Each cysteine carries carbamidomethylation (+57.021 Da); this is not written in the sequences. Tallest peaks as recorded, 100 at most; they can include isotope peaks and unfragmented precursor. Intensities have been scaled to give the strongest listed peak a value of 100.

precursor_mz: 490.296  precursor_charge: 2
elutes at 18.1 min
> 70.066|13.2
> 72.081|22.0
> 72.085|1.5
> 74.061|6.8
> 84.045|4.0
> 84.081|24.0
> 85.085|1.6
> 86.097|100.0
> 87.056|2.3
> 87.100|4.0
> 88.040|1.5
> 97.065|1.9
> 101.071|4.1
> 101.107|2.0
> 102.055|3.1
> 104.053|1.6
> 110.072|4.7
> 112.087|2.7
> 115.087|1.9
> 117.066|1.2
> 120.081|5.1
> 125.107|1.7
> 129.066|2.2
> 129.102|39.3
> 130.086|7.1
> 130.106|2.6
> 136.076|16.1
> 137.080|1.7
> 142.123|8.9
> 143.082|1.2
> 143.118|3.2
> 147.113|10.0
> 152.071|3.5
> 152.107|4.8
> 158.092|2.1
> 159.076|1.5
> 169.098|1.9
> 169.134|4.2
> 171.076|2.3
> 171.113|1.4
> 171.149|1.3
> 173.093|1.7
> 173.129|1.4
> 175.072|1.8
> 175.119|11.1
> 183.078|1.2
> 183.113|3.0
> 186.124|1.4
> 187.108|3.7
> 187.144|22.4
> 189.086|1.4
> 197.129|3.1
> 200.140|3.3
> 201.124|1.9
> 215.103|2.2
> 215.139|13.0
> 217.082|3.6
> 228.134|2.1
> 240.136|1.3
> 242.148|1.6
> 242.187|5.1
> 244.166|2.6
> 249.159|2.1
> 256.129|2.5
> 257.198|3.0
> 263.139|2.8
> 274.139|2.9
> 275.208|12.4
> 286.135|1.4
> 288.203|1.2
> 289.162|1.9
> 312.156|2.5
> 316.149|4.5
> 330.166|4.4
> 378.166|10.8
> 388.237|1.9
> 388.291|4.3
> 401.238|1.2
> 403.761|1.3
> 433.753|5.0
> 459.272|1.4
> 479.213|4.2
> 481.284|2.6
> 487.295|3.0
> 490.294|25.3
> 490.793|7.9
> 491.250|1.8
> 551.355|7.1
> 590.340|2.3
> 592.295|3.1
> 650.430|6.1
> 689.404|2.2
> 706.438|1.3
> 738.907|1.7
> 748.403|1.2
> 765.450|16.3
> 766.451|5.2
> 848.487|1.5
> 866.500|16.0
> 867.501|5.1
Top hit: LTDVYIKK (high, 99%)
Theoretical neutral mass: 978.5750 Da | Explained intensity: 73% | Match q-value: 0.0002 | Taxon: Anaerostipes caccae | Measured neutral mass: 978.577 Da
Assignments: 147.113: y1, 275.208: y2, 388.291: y3, 551.355: y4, 765.450: y6, 866.500: y7, 433.753: y7++, 215.139: b2, 330.166: b3, 592.295: b5, 129.102: y1-H2O, 130.086: y1-NH3, 257.198: y2-H2O, 848.487: y7-H2O, 197.129: b2-H2O, 312.156: b3-H2O, 187.144: a2, 490.294: p++, 187.108: int DV-CO, 189.086: int TD-CO, 215.103: int DV, 217.082: int TD, 242.187: int IK, 263.139: int VY, 316.149: int TDV, 378.166: int DVY, 479.213: int TDVY, 491.250: int DVYI, 72.081: imm(V), 74.061: imm(T), 84.081: imm(K-NH3), 86.097: imm(L/I), 88.040: imm(D), 101.107: imm(K), 136.076: imm(Y), 85.085: imm(K-NH3) isotope, 87.100: imm(L/I) isotope, 130.106: y1-H2O isotope, 137.080: imm(Y) isotope, 490.793: p++ isotope, 766.451: y6 isotope, 867.501: y7 isotope

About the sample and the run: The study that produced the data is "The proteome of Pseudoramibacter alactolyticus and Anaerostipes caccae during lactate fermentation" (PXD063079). Organisms in this study: Anaerostipes caccae and Pseudoramibacter alactolyticus. The sample: material: cells; time: mid-exponential phase. Cleaved with trypsin. Acquisition: HCD on Q Exactive.